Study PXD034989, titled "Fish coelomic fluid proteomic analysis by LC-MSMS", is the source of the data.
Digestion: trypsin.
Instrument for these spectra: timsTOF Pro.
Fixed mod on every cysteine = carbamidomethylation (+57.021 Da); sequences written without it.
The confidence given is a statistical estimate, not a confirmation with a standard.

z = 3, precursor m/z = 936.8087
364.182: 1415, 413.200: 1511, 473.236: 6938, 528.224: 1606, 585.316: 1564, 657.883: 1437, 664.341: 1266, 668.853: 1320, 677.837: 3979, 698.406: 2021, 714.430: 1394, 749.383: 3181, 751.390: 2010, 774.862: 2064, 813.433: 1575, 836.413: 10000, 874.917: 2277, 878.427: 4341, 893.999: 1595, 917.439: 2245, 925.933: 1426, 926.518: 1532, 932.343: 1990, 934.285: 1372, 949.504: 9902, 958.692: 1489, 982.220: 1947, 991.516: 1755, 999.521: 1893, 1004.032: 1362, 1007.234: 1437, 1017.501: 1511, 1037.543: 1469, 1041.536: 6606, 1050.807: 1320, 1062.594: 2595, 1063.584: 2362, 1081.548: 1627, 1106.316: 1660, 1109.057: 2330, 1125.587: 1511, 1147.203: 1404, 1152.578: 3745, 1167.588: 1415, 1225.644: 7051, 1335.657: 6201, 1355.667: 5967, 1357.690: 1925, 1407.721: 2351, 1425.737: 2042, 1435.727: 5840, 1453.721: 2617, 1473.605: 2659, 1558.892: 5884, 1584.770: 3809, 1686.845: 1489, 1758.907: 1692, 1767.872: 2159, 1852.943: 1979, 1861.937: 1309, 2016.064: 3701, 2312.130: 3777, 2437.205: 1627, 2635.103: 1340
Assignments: 836.413 -> y6 | 949.504 -> y7 | 1225.644 -> y9 | 473.236 -> y3 | 1041.536 -> b9 | 1335.657 -> b12-H2O | 1435.727 -> b13-NH3 | 749.383 -> y5 | 1062.594 -> y8 | 1767.872 -> y14 | 698.406 -> b6 | 813.433 -> b7 | 926.518 -> b8 | 364.182 -> internal ISY
Peptide: IDKLVEDLDPNTVMYLISYIYYK (90%)
Molecular formula: C132H202N26O39S | Calculated mass: 2807.4343 Da | Precursor error: -10.7 ppm | Backbone bonds with an ion: 10 of 22 | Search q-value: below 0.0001